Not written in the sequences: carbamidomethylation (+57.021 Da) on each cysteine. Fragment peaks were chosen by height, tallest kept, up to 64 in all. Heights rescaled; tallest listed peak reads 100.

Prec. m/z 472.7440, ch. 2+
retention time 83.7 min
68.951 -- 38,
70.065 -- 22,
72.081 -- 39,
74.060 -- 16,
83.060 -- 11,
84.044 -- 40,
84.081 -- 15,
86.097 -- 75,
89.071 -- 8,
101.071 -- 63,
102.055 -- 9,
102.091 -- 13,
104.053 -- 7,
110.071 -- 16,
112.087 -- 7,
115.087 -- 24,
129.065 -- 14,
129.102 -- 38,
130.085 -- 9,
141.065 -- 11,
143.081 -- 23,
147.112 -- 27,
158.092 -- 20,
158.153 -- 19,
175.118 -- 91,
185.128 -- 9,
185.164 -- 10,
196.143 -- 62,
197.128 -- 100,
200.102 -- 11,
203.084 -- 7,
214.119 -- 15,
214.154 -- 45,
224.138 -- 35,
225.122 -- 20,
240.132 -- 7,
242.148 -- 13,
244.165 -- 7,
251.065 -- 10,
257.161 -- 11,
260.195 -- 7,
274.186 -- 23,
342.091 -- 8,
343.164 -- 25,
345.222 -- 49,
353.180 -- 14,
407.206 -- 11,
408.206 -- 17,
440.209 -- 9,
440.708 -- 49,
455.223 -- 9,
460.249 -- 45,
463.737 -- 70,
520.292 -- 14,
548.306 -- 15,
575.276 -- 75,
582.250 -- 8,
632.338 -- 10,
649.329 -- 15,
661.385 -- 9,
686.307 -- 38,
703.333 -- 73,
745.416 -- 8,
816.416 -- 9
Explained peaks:
- 175.118: y1
- 274.186: y2
- 345.222: y3
- 460.249: y4
- 575.276: y5
- 703.333: y6
- 816.416: y7
- 242.148: b2
- 158.092: y1-NH3
- 257.161: y2-NH3
- 686.307: y6-NH3
- 343.164: y6-H2O++
- 224.138: b2-H2O
- 225.122: b2-NH3
- 353.180: b3-NH3
- 582.250: b5-H2O
- 101.071: a1
- 214.154: a2
- 463.737: parent-H2O++
- 72.081: immonium V
- 84.044: immonium Q-NH3
- 86.097: immonium L/I
- 112.087: immonium R-NH3
Proposed peptide: QLQDDAVR
Confidence: 99%
Mods: none
Chemical formula: C38H65N13O15
Cleavages seen: 7 of 7
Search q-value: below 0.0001
Protein's organism: Danio rerio
Residues whose order the peaks leave open: none

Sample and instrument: Species of origin: Danio rerio. Sample details: material: whole brain homogenate. The digestion used trypsin. Instrument | Q Exactive.